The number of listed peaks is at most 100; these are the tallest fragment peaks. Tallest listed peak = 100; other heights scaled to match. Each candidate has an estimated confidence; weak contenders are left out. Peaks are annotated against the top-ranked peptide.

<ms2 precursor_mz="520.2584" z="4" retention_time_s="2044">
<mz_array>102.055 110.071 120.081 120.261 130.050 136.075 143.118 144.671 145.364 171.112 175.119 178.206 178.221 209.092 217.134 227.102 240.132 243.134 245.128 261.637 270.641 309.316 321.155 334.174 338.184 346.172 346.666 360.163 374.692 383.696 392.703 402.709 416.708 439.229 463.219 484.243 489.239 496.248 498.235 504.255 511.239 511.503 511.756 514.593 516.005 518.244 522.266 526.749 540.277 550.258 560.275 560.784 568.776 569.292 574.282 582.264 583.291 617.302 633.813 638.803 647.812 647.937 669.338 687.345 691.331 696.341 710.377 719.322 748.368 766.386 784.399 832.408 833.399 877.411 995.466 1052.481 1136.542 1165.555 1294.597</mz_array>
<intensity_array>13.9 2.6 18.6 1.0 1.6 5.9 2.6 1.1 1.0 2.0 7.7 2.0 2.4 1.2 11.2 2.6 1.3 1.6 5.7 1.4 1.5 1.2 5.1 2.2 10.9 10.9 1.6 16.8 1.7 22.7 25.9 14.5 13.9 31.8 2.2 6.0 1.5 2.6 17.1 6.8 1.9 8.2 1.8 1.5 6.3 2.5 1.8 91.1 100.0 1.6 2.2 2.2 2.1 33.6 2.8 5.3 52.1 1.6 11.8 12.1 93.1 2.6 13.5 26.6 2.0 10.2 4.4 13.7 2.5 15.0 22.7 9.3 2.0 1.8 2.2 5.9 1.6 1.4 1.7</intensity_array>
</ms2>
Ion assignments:
- 540.277: y4
- 647.812: b12^2
- 526.749: b10^2
- 583.291: b11^2
- 439.229: y3
- 687.345: y5
- 392.703: y6^2
- 784.399: y6
- 383.696: y6-H2O^2
- 120.081: imm. F
- 498.235: b9^2
- 360.163: b7^2
- 766.386: y6-H2O
- 102.055: imm. E
- 416.708: b8^2
- 719.322: b7
- 669.338: y5-H2O
- 638.803: b12-H2O^2
- 217.134: internal PF-CO
- 338.184: y2
- 346.172: internal PFT
- 696.341: b13^2
- 832.408: b8
- 175.119: y1
- 516.005: prec-NH3^4
- 136.075: imm. Y
- 1052.481: b10
- 245.128: internal PF
- 582.264: b6
- 321.155: y2-NH3
- 574.282: b11-H2O^2
- 227.102: internal EP
- 143.118: internal GL-CO
- 110.071: imm. H
- 518.244: b10-NH3^2
- 995.466: b9
- 463.219: internal YGLE
- 334.174: internal LYG
- 833.399: b8 iso1
- 691.331: a7
- 171.112: internal GL
- 522.266: y4-H2O
- 1294.597: b12
- 243.134: internal LE
- 489.239: b9-H2O^2
- 270.641: y4^2
- 1165.555: b11
- 261.637: y4-H2O^2
- 209.092: internal EP-H2O
Candidates:
  GTSHQAHLYGLEPFTTYR: almost certain
Modifications: none
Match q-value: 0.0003
Precursor neutral mass: 2077.004 Da
Order taken from the database: G1-A6

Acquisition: The instrument was Orbitrap Fusion ETD, and the fragmentation method was HCD. Material: synthetic peptides.